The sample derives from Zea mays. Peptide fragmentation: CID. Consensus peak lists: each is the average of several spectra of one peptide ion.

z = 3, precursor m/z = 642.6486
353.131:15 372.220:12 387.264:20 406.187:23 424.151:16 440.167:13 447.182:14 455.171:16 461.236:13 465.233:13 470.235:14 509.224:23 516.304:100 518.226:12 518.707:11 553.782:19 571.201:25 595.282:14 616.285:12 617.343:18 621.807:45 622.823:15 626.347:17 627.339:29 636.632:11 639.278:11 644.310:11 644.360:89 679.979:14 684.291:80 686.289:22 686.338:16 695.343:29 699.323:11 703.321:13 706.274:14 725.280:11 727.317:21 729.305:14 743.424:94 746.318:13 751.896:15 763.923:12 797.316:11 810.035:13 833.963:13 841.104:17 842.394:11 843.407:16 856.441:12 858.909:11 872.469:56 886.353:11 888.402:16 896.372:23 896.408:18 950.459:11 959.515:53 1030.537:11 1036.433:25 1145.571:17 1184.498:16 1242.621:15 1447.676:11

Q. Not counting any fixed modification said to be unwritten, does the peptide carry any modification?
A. Negative.

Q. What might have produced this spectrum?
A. IEYMFPDASEVQELVR (firm)

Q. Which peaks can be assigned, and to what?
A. 387.264 y3; 516.304 y4; 644.360 y5; 743.424 y6; 372.220 y6 2+; 872.469 y7; 959.515 y8; 1030.537 y9; 1145.571 y10; 1242.621 y11; 621.807 y11 2+; 695.343 y12 2+; 842.394 y14 2+; 406.187 b3; 684.291 b5; 896.372 b7; 626.347 y5-H2O; 627.339 y5-NH3; 686.338 y12-H2O 2+; 1036.433 b9-H2O; 636.632 prec-H2O 3+; 424.151 internal EYM

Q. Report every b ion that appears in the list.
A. b3, b5 and b7.

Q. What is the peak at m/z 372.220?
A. The signal at m/z 372.220 corresponds to y6 2+, namely the last 6 residues (VQELVR), charge 2+.